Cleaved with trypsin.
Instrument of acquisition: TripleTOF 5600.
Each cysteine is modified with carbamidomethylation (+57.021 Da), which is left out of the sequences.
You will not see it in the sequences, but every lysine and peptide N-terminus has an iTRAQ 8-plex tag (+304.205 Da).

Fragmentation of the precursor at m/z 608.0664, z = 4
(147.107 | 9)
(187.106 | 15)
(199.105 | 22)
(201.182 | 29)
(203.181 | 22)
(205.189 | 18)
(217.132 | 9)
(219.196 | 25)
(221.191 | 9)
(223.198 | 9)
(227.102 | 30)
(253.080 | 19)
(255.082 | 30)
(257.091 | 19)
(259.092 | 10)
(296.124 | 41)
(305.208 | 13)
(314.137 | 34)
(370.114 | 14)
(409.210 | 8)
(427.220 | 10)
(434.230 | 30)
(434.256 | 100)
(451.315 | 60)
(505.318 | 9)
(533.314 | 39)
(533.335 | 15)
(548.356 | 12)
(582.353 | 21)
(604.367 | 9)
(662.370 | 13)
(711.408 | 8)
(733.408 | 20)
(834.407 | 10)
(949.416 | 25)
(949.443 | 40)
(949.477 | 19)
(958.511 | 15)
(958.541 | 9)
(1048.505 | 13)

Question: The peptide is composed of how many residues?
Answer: 16 residues long.

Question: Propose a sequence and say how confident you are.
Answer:
1. EVEGDDVPESIMLEMK: 99%

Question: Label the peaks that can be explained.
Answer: 451.32 [y1], 582.35 [y2], 711.41 [y3], 434.26 [b1], 533.31 [b2], 662.37 [b3], 834.41 [b5], 949.44 [b6], 1048.51 [b7]

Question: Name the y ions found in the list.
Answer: y1, y2 and y3.